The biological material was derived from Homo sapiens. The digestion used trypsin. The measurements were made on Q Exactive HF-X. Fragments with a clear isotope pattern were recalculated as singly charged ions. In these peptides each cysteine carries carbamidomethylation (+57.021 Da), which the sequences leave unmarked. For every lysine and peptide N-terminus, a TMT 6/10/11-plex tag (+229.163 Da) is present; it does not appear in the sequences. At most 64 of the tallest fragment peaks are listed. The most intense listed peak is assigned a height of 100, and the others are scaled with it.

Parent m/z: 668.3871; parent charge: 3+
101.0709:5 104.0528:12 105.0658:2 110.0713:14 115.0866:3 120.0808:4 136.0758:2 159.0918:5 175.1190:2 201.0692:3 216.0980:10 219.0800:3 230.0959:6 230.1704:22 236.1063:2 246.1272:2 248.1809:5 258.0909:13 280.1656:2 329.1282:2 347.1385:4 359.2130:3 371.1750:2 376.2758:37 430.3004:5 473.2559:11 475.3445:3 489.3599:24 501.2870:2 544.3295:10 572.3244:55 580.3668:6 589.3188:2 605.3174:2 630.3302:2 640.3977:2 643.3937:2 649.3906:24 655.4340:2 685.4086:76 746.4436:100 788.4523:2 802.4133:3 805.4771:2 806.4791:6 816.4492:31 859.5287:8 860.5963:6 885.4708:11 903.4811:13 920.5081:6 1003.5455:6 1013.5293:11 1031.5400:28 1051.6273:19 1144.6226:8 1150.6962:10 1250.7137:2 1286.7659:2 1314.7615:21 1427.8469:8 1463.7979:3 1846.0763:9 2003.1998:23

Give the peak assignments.
| m/z | ion |
|---|---|
| 101.0709 | imm. Q |
| 104.0528 | imm. M |
| 201.0692 | internal-MS-H2O |
| 216.0980 | internal-SQ |
| 219.0800 | internal-MS |
| 230.0959 | internal-PC-CO |
| 230.1704 | cleaved tag |
| 258.0909 | internal-PC |
| 329.1282 | internal-MSQ-H2O |
| 347.1385 | internal-MSQ |
| 359.2130 | b1 |
| 371.1750 | internal-LPC |
| 376.2758 | y1 |
| 473.2559 | b2 |
| 489.3599 | y2 |
| 544.3295 | a3 |
| 572.3244 | b3 |
| 649.3906 | y3 |
| 685.4086 | b4 |
| 746.4436 | y4 |
| 788.4523 | a5 |
| 816.4492 | b5 |
| 859.5287 | y5 |
| 885.4708 | b6-H2O |
| 903.4811 | b6 |
| 1003.5455 | a7 |
| 1013.5293 | b7-H2O |
| 1031.5400 | b7 |
| 1144.6226 | b8 |

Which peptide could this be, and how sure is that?
ENVIMSQILPCIK (99%)

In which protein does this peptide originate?
Serine/threonine-protein phosphatase 2A 65 kDa regulatory subunit A alpha isoform (PPP2R1A, P30153), residues 319 to 331.

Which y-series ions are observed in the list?
y1, y2, y3, y4 and y5.

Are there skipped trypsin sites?
No site was missed.